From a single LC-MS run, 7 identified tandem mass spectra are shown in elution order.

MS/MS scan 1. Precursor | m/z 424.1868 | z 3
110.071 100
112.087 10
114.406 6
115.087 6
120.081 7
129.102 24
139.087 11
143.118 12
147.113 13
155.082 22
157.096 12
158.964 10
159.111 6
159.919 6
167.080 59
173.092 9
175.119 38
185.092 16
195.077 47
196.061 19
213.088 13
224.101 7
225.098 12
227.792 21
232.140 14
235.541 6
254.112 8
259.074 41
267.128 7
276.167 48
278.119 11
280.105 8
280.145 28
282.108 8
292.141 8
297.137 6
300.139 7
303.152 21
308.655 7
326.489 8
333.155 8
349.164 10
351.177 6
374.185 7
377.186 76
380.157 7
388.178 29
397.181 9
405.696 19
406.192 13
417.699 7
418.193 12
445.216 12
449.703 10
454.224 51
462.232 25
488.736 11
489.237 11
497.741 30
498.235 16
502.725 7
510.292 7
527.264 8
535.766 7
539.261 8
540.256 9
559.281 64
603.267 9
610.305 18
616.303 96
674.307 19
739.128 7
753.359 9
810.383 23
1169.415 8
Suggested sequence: EM[+15.9949]SPGHGPGETR, very high
Mass error: -1.8 ppm
Protein match: Band 4.1-like protein 2 (Epb41l2, O70318)
Position in protein: 696-707
Precursor neutral mass: 1269.539 Da
What each peak is: {"y_1": 175.119, "y_2": 276.167, "y_4": 462.232, "y_5": 559.281, "y_5^2": 280.145, "y_6": 616.303, "y_6^2": 308.655, "y_7": 753.359, "y_7^2": 377.186, "y_8": 810.383, "y_8^2": 405.696, "y_9^2": 454.224, "y_9^3": 303.152, "y_10^2": 497.741, "y_3-NH3": 388.178, "y_6-NH3^2": 300.139, "y_8-NH3^2": 397.181, "y_9-H2O^2": 445.216, "y_10-H2O^2": 488.736, "b_2-CH4SO": 213.088, "b_2-H2O": 259.074, "int. PG": 155.082, "int. SP-CO": 157.096, "int. SP-H2O": 167.080, "int. SP": 185.092, "int. PGH": 292.141, "int. PGHG": 349.164, "immonium H": 110.071, "immonium R-NH3": 112.087, "y_10-H2O^2 13C": 489.237}

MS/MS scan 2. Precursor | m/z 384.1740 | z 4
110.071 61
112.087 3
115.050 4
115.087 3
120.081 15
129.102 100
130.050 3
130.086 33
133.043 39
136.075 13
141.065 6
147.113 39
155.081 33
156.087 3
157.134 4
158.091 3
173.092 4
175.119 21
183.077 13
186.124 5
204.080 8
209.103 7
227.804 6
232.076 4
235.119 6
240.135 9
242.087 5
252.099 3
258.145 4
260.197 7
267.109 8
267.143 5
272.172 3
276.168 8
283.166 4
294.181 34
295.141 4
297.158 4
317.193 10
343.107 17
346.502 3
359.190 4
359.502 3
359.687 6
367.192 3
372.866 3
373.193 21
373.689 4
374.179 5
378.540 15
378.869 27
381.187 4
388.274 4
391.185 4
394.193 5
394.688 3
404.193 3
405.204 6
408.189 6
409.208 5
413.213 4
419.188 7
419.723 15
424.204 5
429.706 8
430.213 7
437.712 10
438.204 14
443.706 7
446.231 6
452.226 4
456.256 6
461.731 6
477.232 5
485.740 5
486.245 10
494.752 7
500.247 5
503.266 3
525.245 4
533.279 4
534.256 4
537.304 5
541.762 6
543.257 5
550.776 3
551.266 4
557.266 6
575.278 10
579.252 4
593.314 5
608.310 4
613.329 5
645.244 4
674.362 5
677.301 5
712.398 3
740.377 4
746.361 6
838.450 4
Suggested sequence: EAC[+57.0215]ANENAHKDFK, very high
Mass error: -0.6 ppm
Protein match: RNA-binding protein FXR1 (Fxr1, Q61584)
Position in protein: 139-151
Precursor neutral mass: 1532.667 Da
What each peak is: {"y_1": 147.113, "y_2": 294.181, "y_3": 409.208, "y_4": 537.304, "y_5": 674.362, "y_1-H2O": 129.102, "y_1-NH3": 130.086, "y_2-H2O": 276.168, "y_8-H2O^2": 485.740, "y_9-NH3^2": 543.257, "b_2-H2O": 183.077, "b_3-H2O": 343.107, "a_2": 173.092, "int. HKD": 381.187, "int. AHKD": 452.226, "immonium H": 110.071, "immonium F": 120.081, "immonium C(cam)": 133.043}

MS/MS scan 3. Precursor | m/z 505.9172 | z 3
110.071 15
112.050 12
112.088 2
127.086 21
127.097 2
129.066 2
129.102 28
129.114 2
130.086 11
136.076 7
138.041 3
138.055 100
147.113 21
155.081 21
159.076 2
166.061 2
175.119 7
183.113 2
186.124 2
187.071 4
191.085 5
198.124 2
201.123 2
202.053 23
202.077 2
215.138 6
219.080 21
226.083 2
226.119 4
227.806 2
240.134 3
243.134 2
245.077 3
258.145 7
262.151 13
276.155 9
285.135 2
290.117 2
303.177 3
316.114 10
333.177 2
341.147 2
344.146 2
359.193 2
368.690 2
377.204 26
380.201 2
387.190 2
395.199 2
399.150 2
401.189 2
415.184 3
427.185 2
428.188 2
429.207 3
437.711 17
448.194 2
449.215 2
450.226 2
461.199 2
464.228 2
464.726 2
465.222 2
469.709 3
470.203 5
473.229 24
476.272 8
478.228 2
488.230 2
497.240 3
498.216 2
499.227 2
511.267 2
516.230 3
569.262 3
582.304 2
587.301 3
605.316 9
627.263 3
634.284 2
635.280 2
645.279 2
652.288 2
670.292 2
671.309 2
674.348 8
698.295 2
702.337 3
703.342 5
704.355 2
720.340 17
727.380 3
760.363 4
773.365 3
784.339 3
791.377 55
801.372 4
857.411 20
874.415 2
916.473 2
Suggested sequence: DPQLESNLSQAASR, high
Mass error: -1.8 ppm
Protein match: Envoplakin (Evpl, Q9D952)
Position in protein: 966-979
Precursor neutral mass: 1514.730 Da
What each peak is: {"y_1": 175.119, "y_2": 262.151, "b_3": 341.147, "b_6": 670.292, "b_7": 784.339, "b_6-H2O": 652.288, "immonium R-NH3": 112.088, "immonium R": 129.114}
Looks chimeric with: AM[+15.9949]ADEVTEK, charge 2, m/z 505.23; its peaks: y_1 147.113, b_2 219.080, y_2 276.155, b_3 290.117, y_3 377.204, y_4 476.272, y_5 605.316, y_6 720.340, y_7 791.377

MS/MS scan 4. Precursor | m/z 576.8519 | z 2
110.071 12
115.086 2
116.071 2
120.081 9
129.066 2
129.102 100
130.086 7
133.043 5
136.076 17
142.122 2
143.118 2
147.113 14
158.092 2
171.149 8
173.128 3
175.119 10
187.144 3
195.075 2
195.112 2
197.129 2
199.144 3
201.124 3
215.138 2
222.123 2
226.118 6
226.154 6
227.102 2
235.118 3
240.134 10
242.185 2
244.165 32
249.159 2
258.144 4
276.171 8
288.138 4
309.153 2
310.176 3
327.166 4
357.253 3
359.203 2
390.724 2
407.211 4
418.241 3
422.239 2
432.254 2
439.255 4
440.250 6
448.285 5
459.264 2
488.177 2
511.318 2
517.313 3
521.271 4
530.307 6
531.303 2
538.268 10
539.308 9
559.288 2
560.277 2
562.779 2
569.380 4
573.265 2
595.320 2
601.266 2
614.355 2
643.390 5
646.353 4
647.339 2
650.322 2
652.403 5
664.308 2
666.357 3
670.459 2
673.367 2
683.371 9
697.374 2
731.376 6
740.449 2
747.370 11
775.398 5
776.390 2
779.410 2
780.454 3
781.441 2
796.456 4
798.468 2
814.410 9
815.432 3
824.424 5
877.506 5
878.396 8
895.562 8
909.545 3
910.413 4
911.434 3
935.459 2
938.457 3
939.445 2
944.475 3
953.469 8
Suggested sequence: KEPQTLVIPK, very high
Mass error: -1.9 ppm
Protein match: PRKR-interacting protein 1 (Prkrip1, Q9CWV6)
Position in protein: 16-25
Precursor neutral mass: 1151.689 Da
What each peak is: {"y_1": 147.113, "y_2": 244.165, "y_3": 357.253, "y_6": 670.459, "y_8": 895.562, "y_8^2": 448.285, "b_2": 258.144, "b_7": 796.456, "b_8": 909.545, "y_1-H2O": 129.102, "y_1-NH3": 130.086, "y_2-H2O": 226.154, "b_2-H2O": 240.134}

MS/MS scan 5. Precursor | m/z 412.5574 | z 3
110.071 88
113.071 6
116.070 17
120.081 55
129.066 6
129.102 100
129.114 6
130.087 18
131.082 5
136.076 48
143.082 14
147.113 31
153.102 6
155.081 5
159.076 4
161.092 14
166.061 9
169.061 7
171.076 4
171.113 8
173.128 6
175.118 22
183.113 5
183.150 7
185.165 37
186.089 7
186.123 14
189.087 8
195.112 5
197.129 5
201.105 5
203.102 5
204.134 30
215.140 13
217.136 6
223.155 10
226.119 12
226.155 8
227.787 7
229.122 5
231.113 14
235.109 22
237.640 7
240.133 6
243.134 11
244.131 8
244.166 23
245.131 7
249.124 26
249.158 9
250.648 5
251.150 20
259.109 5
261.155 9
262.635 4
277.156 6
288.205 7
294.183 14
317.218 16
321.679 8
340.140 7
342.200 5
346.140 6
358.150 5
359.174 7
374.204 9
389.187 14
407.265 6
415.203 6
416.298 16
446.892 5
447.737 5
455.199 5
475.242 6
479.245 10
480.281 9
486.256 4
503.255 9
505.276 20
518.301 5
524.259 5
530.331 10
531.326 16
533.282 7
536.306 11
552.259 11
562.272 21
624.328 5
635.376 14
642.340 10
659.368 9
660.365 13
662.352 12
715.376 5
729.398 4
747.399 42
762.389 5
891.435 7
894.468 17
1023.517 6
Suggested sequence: VIEFSEDKIR, very high
Mass error: -4.3 ppm
Protein match: Tight junction-associated protein 1 (Tjap1, Q9DCD5)
Position in protein: 326-335
Precursor neutral mass: 1234.650 Da
What each peak is: {"y_1": 175.118, "y_2": 288.205, "y_3": 416.298, "y_4": 531.326, "y_5": 660.365, "y_6": 747.399, "y_6^2": 374.204, "y_7": 894.468, "y_7^2": 447.737, "y_8": 1023.517, "b_3": 342.200, "y_5-H2O^2": 321.679, "y_6-H2O": 729.398, "y_8-H2O^2": 503.255, "a_2": 185.165, "int. EDKI": 486.256, "immonium F": 120.081, "immonium R": 129.114}

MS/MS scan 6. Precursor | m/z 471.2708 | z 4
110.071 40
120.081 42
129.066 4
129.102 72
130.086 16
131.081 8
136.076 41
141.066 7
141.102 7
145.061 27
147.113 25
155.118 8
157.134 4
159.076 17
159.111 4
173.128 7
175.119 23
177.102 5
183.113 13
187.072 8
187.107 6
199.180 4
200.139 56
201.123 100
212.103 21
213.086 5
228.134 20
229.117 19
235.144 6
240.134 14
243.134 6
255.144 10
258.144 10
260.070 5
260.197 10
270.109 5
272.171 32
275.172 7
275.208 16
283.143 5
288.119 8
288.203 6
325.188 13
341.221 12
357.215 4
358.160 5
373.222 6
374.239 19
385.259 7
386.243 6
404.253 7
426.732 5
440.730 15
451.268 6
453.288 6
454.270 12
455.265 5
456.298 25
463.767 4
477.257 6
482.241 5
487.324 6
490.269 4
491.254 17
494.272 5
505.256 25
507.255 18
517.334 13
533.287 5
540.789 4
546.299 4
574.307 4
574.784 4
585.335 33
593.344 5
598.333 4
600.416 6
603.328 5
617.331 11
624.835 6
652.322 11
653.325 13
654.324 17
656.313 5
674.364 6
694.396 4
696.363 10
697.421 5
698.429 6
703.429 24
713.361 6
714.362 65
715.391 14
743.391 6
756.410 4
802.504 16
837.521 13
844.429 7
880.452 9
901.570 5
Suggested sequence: TGETVKVEHVVSVLEKK, very high
Mass error: -1.6 ppm
Protein match: UDP-glucose:glycoprotein glucosyltransferase 1 (Uggt1, Q6P5E4)
Position in protein: 580-596
Precursor neutral mass: 1881.054 Da
What each peak is: {"y_1": 147.113, "y_2": 275.208, "y_3": 404.253, "y_4": 517.334, "y_6": 703.429, "y_7": 802.504, "y_8": 901.570, "b_2": 159.076, "b_3": 288.119, "b_7": 715.391, "b_9^2": 491.254, "b_10^2": 540.789, "y_1-H2O": 129.102, "y_1-NH3": 130.086, "y_3-H2O": 386.243, "b_2-H2O": 141.066, "b_3-H2O": 270.109, "b_12-H2O^2": 624.835, "b_13-H2O^2": 674.364, "a_2": 131.081, "int. KVE": 357.215, "int. KVEH": 494.272, "immonium H": 110.071}

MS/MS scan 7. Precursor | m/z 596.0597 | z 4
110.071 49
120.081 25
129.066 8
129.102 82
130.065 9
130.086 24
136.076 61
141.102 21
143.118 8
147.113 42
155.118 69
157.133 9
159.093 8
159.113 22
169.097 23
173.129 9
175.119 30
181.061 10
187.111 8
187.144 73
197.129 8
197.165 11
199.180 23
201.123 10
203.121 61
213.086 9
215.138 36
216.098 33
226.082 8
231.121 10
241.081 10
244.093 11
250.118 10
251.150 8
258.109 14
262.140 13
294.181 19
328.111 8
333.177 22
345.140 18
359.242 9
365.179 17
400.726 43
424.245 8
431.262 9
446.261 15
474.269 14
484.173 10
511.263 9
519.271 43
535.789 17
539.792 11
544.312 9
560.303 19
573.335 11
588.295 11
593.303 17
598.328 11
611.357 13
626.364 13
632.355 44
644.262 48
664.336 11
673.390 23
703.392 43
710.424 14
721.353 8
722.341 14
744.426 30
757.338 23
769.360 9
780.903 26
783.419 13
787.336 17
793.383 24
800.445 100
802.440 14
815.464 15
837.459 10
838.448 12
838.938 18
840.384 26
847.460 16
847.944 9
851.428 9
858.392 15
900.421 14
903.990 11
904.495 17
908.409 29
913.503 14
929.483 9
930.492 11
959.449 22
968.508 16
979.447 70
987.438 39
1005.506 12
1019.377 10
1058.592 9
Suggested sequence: VMSQEIQEQLHKQQEVIADK, very high
Mass error: +1.7 ppm
Protein match: Cytoplasmic dynein 1 heavy chain 1 (Dync1h1, Q9JHU4)
Position in protein: 3253-3272
Precursor neutral mass: 2380.210 Da
What each peak is: {"y_1": 147.113, "y_2": 262.140, "y_3": 333.177, "y_4": 446.261, "y_7": 802.440, "y_8": 930.492, "y_9": 1058.592, "y_10^2": 598.328, "y_13^2": 783.419, "y_14^2": 847.460, "y_15^2": 903.990, "y_16^2": 968.508, "b_2": 231.121, "y_1-H2O": 129.102, "y_1-NH3": 130.086, "y_14-H2O^2": 838.448, "y_14-NH3^2": 838.938, "a_2": 203.121, "immonium H": 110.071, "y_15^2 13C": 904.495}
Looks chimeric with: AGDREDITEPAIC[+57.0215]ALR, charge 3, m/z 596.30; its peaks: b_2 129.066, y_1 175.119, b_3 244.093, y_3 359.242, y_4 519.271, y_5 632.355, b_6 644.262, y_6 703.392, y_7 800.445, b_8 858.392, b_9 987.438

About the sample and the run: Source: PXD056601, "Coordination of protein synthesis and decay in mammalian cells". Sample source (organism): Mus musculus. The peptides result from digestion with trypsin. Fragmentation by HCD; spectra measured on Orbitrap Exploris 480.